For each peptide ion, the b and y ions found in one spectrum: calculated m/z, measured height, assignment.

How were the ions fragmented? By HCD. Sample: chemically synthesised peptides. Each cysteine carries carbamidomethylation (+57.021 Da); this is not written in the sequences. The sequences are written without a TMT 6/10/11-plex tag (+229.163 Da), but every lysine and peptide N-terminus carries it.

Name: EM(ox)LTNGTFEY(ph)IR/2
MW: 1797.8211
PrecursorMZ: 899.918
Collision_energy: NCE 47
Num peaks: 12
175.119 100 y1
288.203 14 y2
359.213 99 b1
506.248 10 b2
531.233 23 y3
619.332 4 b3
660.275 5 y4
720.380 2 b4
807.344 11 y5
908.391 4 y6
965.413 19 y7
1079.456 3 y8

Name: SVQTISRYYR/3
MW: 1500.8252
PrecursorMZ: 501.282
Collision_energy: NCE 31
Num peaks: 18
175.119 82 y1
317.202 16 b1
329.177 4 y4^2
338.182 11 y2
372.693 7 y5^2
416.271 56 b2
429.235 7 y6^2
479.759 9 y7^2
543.788 9 y8^2
544.329 74 b3
582.832 26 b8^2
593.322 19 y9^2
645.377 100 b4
664.364 84 b9^2
744.379 9 y5
758.461 12 b5
845.493 5 b6
958.510 4 y7

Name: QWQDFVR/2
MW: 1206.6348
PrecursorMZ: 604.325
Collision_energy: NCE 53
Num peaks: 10
175.119 100 y1
274.187 12 y2
358.229 88 b1
421.256 35 y3
536.283 3 y4
544.308 17 b2
664.341 2 y5
672.367 6 b3
787.394 16 b4
850.421 1 y6

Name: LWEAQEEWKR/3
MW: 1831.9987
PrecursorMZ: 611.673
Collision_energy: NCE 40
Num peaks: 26
175.119 67 y1
266.692 4 y2^2
343.254 71 b1
359.732 38 y3^2
424.253 35 y4^2
488.774 5 y5^2
529.334 46 b2
532.377 5 y2
552.804 5 y6^2
588.322 44 y7^2
652.843 19 y8^2
658.376 100 b3
718.456 11 y3
729.413 50 b4
745.883 67 y9^2
829.951 28 b9^2
847.499 11 y4
857.472 30 b5
976.541 13 y5
986.514 27 b6
1104.600 12 y6
1115.557 25 b7
1175.637 22 y7
1301.636 5 b8
1304.680 19 y8
1490.759 7 y9

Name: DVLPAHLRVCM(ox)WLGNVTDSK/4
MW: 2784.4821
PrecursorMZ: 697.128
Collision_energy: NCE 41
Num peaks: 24
340.195 2 y4^2
345.197 30 b1
376.276 44 y1
431.753 11 b6^2
444.266 35 b2
463.308 100 y2
464.266 12 b10^3
488.295 3 b7^2
513.278 18 b11^3
557.350 44 b3
575.304 3 b12^3
578.335 65 y3
615.880 5 b9^2
654.402 3 b4
679.382 86 y4
695.895 26 b10^2
725.440 18 b5
769.413 42 b11^2
778.451 6 y5
862.452 14 b12^2
892.494 3 y6
947.505 6 b14^2
949.515 11 y7
1004.527 5 b15^2

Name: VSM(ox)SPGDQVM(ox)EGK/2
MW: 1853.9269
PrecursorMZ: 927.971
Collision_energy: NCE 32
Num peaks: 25
329.239 72 b1
376.276 21 y1
416.271 28 b2
433.297 73 y2
562.340 28 y3
563.306 24 b3
603.305 13 y9^2
646.821 6 y10^2
650.338 41 b4
709.375 15 y4
763.855 3 y12^2
804.412 3 b6
808.444 11 y5
919.439 100 b7
936.502 43 y6
1047.498 11 b8
1051.529 4 y7
1108.551 5 y8
1146.566 12 b9
1205.603 46 y9
1292.635 15 y10
1293.602 9 b10
1422.644 7 b11
1479.666 2 b12
1526.703 11 y12